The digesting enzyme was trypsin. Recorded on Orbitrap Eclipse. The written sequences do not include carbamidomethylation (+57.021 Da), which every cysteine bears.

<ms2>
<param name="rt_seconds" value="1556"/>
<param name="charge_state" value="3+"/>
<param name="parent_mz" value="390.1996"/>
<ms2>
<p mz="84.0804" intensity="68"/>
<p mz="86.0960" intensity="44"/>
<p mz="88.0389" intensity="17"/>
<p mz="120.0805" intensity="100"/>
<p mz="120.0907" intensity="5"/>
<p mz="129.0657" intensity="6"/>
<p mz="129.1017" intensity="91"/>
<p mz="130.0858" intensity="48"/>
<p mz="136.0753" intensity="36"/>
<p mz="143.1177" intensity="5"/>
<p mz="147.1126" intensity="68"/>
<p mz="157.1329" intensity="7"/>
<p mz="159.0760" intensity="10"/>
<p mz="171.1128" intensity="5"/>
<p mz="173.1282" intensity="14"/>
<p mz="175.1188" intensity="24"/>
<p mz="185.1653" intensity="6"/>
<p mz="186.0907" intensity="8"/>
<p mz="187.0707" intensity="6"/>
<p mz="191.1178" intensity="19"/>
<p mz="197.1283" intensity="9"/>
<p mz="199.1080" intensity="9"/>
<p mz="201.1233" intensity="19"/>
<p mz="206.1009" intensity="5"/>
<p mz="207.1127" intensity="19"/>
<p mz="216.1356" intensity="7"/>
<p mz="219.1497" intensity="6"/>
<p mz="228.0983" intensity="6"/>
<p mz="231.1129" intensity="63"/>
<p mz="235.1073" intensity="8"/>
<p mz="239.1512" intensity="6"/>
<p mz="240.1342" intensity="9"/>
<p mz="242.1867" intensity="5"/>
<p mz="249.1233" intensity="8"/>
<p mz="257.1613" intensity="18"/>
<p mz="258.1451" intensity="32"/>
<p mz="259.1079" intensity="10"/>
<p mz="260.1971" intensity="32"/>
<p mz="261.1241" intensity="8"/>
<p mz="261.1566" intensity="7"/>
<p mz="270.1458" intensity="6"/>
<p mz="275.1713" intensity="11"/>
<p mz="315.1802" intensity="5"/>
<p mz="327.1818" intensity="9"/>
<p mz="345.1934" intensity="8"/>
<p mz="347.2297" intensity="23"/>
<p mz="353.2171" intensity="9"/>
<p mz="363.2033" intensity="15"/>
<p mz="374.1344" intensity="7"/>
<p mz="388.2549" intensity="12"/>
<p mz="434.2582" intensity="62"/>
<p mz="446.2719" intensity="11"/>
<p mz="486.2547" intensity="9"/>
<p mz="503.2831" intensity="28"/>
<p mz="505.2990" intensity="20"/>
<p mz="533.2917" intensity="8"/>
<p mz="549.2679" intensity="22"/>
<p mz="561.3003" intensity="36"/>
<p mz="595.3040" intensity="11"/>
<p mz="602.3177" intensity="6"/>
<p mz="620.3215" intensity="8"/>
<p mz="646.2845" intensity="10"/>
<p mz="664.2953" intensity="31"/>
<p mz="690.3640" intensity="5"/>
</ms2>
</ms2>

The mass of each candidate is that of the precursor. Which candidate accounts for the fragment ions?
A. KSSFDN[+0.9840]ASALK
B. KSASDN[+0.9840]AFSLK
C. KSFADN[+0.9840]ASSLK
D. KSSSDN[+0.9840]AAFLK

C fits best. Number of matched b and y ions: 3 for A, 4 for B, 10 for C and 4 for D.

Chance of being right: 99%
Assigned peaks:
* 84.0804 = imm. K-NH3
* 86.0960 = imm. L/I
* 88.0389 = imm. D
* 120.0805 = imm. F
* 129.1017 = y1-H2O
* 130.0858 = y1-NH3
* 147.1126 = y1
* 159.0760 = internal-AS
* 173.1282 = internal-SL-CO
* 187.0707 = internal-AD
* 199.1080 = b2-NH3
* 201.1233 = internal-SL
* 207.1127 = internal-SF-CO
* 216.1356 = b2
* 235.1073 = internal-SF
* 242.1867 = y2-H2O
* 260.1971 = y2
* 345.1934 = b3-H2O
* 347.2297 = y3
* 363.2033 = b3
* 434.2582 = y4
* 505.2990 = y5
* 549.2679 = b5
* 602.3177 = y6-H2O
* 620.3215 = y6
* 646.2845 = b6-H2O
* 664.2953 = b6